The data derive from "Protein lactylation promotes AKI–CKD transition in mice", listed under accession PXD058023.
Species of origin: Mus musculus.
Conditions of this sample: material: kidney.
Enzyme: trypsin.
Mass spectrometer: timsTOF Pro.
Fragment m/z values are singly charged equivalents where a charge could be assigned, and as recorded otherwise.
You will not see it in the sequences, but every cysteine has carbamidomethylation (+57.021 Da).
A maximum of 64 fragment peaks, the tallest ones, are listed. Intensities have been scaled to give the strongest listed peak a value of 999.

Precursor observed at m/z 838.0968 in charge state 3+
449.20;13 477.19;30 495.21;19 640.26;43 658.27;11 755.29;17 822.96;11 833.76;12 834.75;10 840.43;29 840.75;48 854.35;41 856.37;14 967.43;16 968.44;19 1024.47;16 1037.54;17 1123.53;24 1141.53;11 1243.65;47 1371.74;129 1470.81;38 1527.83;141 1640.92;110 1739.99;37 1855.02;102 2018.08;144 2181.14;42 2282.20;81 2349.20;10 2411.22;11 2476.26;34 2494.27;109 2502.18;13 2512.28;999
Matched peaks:
477.19 b4-H2O
495.21 b4
640.26 b5-H2O
658.27 b5
755.29 b6-H2O
854.35 b7-H2O
967.43 b8-H2O
1024.47 b9-H2O
1123.53 b10-H2O
1141.53 b10
1243.65 y10
1371.74 y11
1470.81 y12
1527.83 y13
1640.92 y14
1739.99 y15
1855.02 y16
2018.08 y17
2181.14 y18
2282.20 y19
2512.28 prec
Interpretation: ETTYYDVLGVKPNATQEELK(hib)K (0.70)
Observed mass: 2511.269 Da